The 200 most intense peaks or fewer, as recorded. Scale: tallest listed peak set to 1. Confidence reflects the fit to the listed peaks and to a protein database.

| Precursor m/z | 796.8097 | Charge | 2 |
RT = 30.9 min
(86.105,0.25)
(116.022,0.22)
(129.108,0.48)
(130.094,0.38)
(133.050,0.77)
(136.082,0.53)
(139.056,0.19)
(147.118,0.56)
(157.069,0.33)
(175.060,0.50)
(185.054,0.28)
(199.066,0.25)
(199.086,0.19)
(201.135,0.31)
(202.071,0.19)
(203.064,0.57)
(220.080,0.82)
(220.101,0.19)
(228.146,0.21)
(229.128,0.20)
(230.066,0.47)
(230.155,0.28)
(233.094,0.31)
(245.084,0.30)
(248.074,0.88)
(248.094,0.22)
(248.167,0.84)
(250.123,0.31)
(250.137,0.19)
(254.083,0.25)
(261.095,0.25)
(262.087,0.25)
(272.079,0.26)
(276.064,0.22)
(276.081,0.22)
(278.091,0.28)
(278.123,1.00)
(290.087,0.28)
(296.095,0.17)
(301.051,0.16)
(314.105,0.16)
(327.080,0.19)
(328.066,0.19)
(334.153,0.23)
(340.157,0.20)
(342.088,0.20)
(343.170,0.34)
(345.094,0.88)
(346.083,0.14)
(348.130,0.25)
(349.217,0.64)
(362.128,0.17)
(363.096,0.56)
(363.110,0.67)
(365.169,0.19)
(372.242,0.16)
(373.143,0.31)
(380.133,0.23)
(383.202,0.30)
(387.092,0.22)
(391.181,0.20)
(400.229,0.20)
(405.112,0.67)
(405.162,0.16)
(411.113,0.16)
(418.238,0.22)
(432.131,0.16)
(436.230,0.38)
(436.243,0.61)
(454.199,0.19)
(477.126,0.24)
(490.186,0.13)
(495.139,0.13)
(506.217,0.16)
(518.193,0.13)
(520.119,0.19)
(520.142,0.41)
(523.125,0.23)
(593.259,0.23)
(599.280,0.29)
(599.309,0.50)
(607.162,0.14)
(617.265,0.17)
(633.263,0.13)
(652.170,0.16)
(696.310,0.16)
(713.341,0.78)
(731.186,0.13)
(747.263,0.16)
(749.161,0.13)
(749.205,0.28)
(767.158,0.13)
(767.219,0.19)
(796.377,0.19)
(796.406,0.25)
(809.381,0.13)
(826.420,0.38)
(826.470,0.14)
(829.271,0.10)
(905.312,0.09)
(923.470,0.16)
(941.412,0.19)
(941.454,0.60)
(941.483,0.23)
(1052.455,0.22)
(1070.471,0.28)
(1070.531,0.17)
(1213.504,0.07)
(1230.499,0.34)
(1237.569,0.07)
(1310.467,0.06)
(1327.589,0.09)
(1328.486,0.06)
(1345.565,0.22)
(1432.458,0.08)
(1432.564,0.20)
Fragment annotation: 436.243 is y4, 599.309 is y5 +Y, 713.341 is y6 +N, 826.420 is y7 +I, 941.454 is y8 +D, 1345.565 is y11 +DC[+57.0215]E, 1432.564 is y12 +S, 248.074 is b2 +C[+57.0215]S, 363.096 is b3 +D, 523.125 is b4 +C[+57.0215], 652.170 is b5 +E, 418.238 is y4-H2O, 696.310 is y6-NH3, 1213.504 is y10-NH3
Plausible peptides: {"C[+57.0215]SDC[+57.0215]EDINYSTTK": 0.99}
Modified residues: carbamidomethylation on C1 and carbamidomethylation on C4
Formula: C62H97N17O28S2
Monoisotopic mass: 1591.6130 Da
Intensity explained: 17%
Cleavages seen: 9 of 12
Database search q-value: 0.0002
Protein: Large ribosomal subunit protein bL33 (rpmG, P66217)
Location: 9-21
Observed mass: 1591.605 Da
Order not fixed by the main ion series: S10-K13

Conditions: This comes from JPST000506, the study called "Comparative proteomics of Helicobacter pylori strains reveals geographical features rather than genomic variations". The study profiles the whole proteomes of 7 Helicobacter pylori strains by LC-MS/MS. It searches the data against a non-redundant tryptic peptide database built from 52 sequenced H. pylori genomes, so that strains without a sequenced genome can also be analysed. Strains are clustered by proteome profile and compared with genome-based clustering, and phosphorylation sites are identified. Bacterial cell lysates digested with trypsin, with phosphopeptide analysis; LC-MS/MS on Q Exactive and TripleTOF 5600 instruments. Conditions of this sample: organism: Helicobacter pylori. The peptides result from digestion with trypsin.